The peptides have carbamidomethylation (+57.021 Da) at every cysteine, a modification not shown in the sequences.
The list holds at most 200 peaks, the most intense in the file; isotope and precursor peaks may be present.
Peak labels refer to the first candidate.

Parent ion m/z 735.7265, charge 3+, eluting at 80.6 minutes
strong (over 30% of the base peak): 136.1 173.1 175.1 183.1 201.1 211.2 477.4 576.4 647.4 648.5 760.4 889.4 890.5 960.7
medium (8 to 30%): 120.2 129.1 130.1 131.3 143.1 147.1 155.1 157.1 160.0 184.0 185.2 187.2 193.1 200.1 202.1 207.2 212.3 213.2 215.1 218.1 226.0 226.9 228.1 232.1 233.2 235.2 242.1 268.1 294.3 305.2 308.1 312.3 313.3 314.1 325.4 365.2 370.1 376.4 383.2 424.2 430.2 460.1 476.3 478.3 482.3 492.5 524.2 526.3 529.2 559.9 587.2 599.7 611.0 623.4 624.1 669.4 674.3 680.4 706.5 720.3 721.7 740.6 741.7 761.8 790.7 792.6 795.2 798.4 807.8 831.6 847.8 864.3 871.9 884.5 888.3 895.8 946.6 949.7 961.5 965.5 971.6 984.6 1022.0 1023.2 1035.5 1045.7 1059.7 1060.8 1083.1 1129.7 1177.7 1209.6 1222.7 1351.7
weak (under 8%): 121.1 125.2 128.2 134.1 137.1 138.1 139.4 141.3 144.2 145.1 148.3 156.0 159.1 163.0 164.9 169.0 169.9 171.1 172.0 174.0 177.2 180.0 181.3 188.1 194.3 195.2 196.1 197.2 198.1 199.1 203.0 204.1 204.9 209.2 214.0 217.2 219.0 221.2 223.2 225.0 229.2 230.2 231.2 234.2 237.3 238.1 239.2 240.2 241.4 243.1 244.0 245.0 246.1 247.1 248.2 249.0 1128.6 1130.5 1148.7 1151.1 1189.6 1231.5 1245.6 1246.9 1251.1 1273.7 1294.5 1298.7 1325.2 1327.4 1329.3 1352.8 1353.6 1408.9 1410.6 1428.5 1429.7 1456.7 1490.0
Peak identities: 129.1 y1-H2O, 136.1 imm. Y, 147.1 y1, 173.1 a2, 183.1 b2-H2O, 200.1 y2-H2O, 201.1 b2, 218.1 y2, 305.2 y3, 376.4 y4, 477.4 y5, 478.3 y5 isotope, 492.5 b9++, 576.4 y6, 623.4 b11++, 647.4 y7, 648.5 y7 isotope, 740.6 y14++, 760.4 y8, 847.8 y16++, 889.4 y9, 960.7 y10, 965.5 b9-H2O, 1059.7 y11, 1060.8 y11 isotope, 1128.6 b10-H2O, 1222.7 y12, 1245.6 b11, 1298.7 b12-H2O, 1351.7 y13, 1352.8 y13 isotope
Top hit: EAPLTVDKEYVAELAVTASAK
Confidence: 90%
Could also be: EALPTVDKEYVAELAVTASAK (5%)
These differ by one swap of neighbours.
Elemental formula: C98H161N23O34
Bond coverage: 16 of 20
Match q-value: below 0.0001
Neutral mass: 2204.158 Da

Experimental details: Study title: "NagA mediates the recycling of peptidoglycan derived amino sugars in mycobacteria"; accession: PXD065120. Species sampled: Mycolicibacterium smegmatis. Experimental condition: material: whole cells; medium: Middlebrook 7H9; time: mid-exponential phase (OD600 0.8); genotype: wild type. Cleaved with trypsin. Source instrument: Orbitrap Fusion. Fragment masses are of low resolution, good to about 0.5 m/z.